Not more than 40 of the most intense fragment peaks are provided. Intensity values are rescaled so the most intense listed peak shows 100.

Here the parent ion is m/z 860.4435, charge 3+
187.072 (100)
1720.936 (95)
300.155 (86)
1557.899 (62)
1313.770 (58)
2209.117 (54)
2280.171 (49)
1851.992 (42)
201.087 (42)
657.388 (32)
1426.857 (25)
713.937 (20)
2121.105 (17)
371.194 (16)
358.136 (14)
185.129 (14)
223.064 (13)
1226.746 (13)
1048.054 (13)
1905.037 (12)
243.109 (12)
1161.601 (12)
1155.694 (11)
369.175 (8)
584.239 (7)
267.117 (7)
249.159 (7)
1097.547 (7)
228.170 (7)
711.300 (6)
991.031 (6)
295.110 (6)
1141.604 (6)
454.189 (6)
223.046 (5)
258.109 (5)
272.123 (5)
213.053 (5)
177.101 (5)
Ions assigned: y10 = 1155.694, y11 = 1226.746, y12 = 1313.770, y12^2 = 657.388, y13 = 1426.857, y13^2 = 713.937, y14 = 1557.899, y15 = 1720.936, y16 = 1851.992, y19 = 2209.117, y20 = 2280.171, b2 = 187.072, b3 = 300.155, b4 = 371.194, y2-H2O = 228.170, b7-NH3 = 711.300, int(LA) = 185.129, int(NQ) = 243.109, int(MY-CO) = 267.117, int(MY) = 295.110, int(DNQ) = 358.136
What it could be:
- GELADNQMYMLSAGMQIRPVKVK, probability 90%
Mods: none; Chemical formula: C111H187N31O33S3; Monoisotopic mass: 2578.3070 Da; Precursor error: +0.7 ppm; Explained intensity: 80%; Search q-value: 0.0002; Protein's organism: Nitrososphaera viennensis; Precursor neutral mass: 2578.309 Da

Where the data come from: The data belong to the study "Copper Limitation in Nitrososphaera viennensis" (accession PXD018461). Species sampled: Nitrososphaera viennensis EN76. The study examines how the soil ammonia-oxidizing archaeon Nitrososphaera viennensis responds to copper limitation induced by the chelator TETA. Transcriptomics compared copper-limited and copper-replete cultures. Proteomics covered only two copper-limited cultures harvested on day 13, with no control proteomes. Sample conditions: strain: EN76; material: cells; treatment: copper limitation (TETA chelator); time: 13 days; extract: TRIzol protein extract. Protease for the digest: trypsin. The instrument in this experiment was Q Exactive Plus. Processing: isotope clusters collapsed and converted to charge 1; other peaks left as measured.